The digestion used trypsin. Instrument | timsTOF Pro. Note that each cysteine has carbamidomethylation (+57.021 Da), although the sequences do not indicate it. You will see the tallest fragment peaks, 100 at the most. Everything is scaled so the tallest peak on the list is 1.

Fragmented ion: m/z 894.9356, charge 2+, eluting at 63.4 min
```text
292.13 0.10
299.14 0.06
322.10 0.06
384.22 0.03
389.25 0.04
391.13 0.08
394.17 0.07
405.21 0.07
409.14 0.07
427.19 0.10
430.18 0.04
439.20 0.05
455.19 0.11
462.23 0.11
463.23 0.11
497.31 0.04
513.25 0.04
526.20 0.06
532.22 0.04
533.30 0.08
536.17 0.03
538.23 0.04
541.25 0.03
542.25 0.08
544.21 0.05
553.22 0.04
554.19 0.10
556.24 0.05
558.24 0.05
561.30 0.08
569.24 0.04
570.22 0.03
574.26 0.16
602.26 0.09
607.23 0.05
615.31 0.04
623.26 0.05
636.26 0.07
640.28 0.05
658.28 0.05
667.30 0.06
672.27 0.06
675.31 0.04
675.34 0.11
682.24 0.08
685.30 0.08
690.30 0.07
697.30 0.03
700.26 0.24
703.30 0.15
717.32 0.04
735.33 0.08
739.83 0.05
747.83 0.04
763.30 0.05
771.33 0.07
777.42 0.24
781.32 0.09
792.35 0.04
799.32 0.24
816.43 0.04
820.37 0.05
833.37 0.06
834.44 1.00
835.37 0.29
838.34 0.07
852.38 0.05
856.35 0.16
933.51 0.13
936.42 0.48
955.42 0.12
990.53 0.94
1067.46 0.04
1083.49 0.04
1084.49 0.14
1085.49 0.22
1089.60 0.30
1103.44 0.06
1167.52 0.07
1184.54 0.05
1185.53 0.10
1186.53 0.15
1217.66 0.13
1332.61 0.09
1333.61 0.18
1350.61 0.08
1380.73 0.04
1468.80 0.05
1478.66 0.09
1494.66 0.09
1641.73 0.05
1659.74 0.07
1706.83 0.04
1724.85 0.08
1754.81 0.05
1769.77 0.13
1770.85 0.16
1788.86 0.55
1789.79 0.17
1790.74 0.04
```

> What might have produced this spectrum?
M[+15.9949]SSSYQVGVGPFGSITR, probability 0.99

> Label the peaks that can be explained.
834.44 (y8), 990.53 (y10), 1788.86 (p), 1089.60 (y11), 700.26 (b6), 777.42 (y7), 799.32 (b7), 856.35 (b8), 933.51 (y9), 1217.66 (y12), 955.42 (b9), 554.19 (b5-18), 781.32 (b7-18), 533.30 (y5), 682.24 (b6-18), 735.33 (b7-64), 391.13 (b4-18), 636.26 (b6-64), 771.33 (a7), 838.34 (b8-18), 409.14 (b4), 322.10 (b3), 816.43 (y8-18), 792.35 (b8-64), 1380.73 (y13), 389.25 (y3), 384.22 (internal QVGV)
Likely also present: GAYYFTFTCNVGNSGK (2+), giving 292.13 (b3), 405.21 (y4), 455.19 (b4), 462.23 (y5), 561.30 (y6), 602.26 (b5), 675.34 (y7), 703.30 (b6), 835.37 (y8), 936.42 (y9), 1083.49 (y10), 1184.54 (y11), 1494.66 (y13)